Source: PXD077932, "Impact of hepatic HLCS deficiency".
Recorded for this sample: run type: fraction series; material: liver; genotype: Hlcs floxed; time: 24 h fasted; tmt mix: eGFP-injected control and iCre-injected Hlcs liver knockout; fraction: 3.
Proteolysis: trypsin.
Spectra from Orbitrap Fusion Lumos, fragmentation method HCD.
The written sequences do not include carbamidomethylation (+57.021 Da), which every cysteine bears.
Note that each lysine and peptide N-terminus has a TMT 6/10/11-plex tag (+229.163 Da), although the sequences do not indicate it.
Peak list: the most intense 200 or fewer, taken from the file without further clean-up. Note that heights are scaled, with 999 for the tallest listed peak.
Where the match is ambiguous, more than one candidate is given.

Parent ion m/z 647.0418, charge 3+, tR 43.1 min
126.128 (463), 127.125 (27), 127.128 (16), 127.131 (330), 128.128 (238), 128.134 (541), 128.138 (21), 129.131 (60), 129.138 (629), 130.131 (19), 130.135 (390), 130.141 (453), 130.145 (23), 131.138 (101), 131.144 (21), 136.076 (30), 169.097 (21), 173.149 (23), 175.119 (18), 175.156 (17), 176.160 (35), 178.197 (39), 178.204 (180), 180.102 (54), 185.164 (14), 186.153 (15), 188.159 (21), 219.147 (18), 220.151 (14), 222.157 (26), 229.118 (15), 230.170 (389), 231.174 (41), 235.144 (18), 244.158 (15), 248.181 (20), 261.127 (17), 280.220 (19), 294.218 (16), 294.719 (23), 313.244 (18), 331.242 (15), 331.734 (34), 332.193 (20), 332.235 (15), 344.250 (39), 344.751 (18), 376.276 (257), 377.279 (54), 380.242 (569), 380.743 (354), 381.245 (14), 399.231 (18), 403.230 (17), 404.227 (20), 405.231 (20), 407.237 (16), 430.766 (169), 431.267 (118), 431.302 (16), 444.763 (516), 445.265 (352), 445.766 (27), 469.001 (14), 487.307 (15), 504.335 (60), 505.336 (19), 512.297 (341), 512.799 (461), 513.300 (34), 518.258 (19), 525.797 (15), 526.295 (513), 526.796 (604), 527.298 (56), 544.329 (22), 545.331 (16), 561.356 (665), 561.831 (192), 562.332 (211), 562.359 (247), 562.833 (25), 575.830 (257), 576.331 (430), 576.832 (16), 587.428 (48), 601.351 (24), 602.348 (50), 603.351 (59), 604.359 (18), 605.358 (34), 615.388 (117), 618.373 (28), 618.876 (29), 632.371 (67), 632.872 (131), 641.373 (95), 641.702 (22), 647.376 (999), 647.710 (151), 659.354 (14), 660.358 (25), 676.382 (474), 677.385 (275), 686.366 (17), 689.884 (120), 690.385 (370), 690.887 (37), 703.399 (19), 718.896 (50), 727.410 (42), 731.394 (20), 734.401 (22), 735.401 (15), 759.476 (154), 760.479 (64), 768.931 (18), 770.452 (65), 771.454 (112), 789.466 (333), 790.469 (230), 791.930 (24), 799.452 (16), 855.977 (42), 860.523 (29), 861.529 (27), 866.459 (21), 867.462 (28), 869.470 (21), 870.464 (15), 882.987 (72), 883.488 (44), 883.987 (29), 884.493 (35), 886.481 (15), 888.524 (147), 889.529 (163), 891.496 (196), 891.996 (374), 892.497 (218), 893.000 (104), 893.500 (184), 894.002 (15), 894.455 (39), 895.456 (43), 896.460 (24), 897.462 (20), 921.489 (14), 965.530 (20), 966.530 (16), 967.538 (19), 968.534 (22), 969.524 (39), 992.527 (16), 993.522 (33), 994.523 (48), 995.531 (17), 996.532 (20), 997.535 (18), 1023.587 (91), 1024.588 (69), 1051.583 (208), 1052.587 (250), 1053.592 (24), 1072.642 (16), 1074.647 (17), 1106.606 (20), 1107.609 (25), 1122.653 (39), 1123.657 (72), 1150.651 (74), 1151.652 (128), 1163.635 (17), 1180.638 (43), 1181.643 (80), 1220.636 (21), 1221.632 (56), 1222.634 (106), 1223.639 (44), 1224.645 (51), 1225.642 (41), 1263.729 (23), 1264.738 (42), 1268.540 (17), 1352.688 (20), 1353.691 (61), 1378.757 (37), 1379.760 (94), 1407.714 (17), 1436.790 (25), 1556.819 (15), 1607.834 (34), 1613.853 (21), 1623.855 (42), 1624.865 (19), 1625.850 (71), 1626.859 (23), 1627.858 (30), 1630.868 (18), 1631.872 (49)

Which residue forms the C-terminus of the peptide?
K = lysine.

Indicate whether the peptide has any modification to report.
Yes, the peptide bears deamidation on N8.

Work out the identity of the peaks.
126.128: reporter, 127.125: reporter, 127.128: reporter, 127.131: reporter, 128.128: reporter, 128.134: reporter, 128.138: reporter, 129.131: reporter, 129.138: reporter, 130.131: reporter, 130.135: reporter, 130.141: reporter, 130.145: reporter, 131.138: reporter, 131.144: reporter, 136.076: Y immonium, 230.170: intact tag, 231.174: intact tag 13C, 244.158: y2-NH3++, 294.218: b1++, 376.276: y1, 377.279: y1 13C, 380.242: b3++, 380.743: b3++ 13C, 381.245: b3++ 13C2, 444.763: b4++, 445.265: b4++ 13C, 445.766: b4++ 13C2, 487.307: y2-NH3, 504.335: y2, 505.336: y2 13C, 526.295: b5++, 526.796: b5++ 13C, 527.298: b5++ 13C2, 544.329: y3-NH3, 561.356: y3, 562.359: y3 13C, 575.830: b6++, 587.428: b1, 632.371: b7++, 659.354: y4-NH3, 676.382: y4, 677.385: y4 13C, 689.884: b8++, 759.476: b3, 760.479: b3 13C, 789.466: y5, 790.469: y5 13C, 860.523: a4, 861.529: a4 13C, 888.524: b4, 889.529: b4 13C, 1023.587: a5, 1024.588: a5 13C, 1051.583: b5, 1052.587: b5 13C, 1053.592: b5 13C2, 1122.653: a6, 1150.651: b6, 1180.638: y8, 1263.729: b7, 1352.688: y10, 1378.757: b8

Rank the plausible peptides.
* KGDEYVIN(deam)GQK, probability 0.99

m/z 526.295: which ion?
The signal at m/z 526.295 is annotated b5++: the first 5 residues (KGDEY), charge 2+.

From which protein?
Medium-chain specific acyl-CoA dehydrogenase, mitochondrial (Acadm, P45952), residues 179 to 189.